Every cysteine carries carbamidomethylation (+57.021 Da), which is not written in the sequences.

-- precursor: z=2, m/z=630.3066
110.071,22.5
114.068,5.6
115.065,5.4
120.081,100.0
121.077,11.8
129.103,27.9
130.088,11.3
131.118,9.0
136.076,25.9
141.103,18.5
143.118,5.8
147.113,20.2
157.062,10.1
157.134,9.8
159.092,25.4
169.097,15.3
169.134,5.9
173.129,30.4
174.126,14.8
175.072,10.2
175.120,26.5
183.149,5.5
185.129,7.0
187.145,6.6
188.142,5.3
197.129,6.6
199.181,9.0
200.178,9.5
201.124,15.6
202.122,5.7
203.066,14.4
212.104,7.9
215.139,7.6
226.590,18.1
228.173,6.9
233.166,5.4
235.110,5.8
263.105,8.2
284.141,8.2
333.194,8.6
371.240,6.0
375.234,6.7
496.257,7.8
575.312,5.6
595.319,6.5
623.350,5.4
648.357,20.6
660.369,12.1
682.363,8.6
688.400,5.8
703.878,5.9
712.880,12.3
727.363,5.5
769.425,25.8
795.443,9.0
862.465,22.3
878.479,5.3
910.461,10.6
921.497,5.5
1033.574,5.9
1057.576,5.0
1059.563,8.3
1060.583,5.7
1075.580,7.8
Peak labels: {"147.11": "y(1)", "333.19": "y(2)", "496.26": "y(3)", "595.32": "y(4)", "682.36": "y(5)", "795.44": "y(6)", "910.46": "y(7)", "203.07": "b(2)", "129.10": "y(1)-H2O", "130.09": "y(1)-NH3", "175.07": "a(2)", "120.08": "imm F", "136.08": "imm Y", "159.09": "imm W"}
Call: SDFDLSVYWK
Posterior probability: 99%
Molecular formula: C60H82N12O18
Calculated monoisotopic mass: 1258.5870 Da
Precursor error: +9.2 ppm
Matched intensity: 36%
Bond coverage: 8 of 9
Neutral mass: 1258.599 Da
Stretches of unproven order: S1-D2

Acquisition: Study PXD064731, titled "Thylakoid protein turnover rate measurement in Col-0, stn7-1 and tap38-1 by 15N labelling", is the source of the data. Sampled organism(s): Arabidopsis thaliana. Sample details: strain: Col-0; genotype: wild type; treatment: 15N metabolic labelling. Protease for the digest: trypsin. Fragmentation: HCD; instrument: Orbitrap Exploris 240.